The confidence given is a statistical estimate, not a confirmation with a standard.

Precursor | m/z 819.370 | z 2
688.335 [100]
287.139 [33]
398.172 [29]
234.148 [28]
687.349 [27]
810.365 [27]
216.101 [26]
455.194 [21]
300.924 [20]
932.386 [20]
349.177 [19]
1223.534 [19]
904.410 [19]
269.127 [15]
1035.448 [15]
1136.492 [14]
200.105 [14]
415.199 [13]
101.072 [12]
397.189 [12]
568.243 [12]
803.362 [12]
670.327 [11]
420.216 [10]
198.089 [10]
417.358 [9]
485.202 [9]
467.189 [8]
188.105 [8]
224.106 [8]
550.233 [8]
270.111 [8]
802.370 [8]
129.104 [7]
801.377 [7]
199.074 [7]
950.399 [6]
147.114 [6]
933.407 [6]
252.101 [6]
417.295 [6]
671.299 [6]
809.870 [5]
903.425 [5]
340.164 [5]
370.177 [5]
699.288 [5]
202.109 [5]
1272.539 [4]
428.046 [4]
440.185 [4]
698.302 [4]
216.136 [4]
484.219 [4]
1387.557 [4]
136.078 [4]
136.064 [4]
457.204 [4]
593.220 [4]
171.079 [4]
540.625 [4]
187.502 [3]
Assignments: 101.072 a(1), 129.104 y(1)-H2O, 147.114 y(1), 188.105 a(2), 198.089 b(2)-H2O, 199.074 b(2)-NH3, 200.105 internal AQ, 216.101 b(2), 216.136 y(2)-H2O, 234.148 y(2), 269.127 b(3)-H2O, 270.111 b(3)-NH3, 287.139 b(3), 340.164 internal PGNA, 349.177 y(3), 397.189 b(4)-H2O, 398.172 b(4)-NH3, 415.199 b(4), 420.216 y(4), 455.194 internal PGNAN[Deamidated], 484.219 b(5)-H2O, 485.202 b(5)-NH3, 670.327 y(7)-H2O, 688.335 y(7), 803.362 y(8), 810.365 parent-H2O++, 904.410 y(9), 932.386 b(9)-H2O, 950.399 b(9), 1035.448 y(10), 1136.492 y(11), 1223.534 y(12), 1272.539 b(13)-NH3, 1387.557 b(14)-NH3
Plausible peptides:
1. QSAQSTMTDPGNAN[Deamidated]SK | 99%
Modified residues: deamidation on N14
Elemental formula: C63H104N20O29S
Calculated mass: 1636.6999 Da
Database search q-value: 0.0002
Measured neutral mass: 1636.725 Da
Order not fixed by the main ion series: Q1-S2, P10-N12

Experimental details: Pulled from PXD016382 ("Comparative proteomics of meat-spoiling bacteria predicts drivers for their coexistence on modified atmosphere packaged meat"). The sample: material: bacterial cells; medium: meat simulation medium; time: exponential growth phase. Protein digestion was performed with trypsin. These are HCD spectra acquired on Q Exactive HF-X.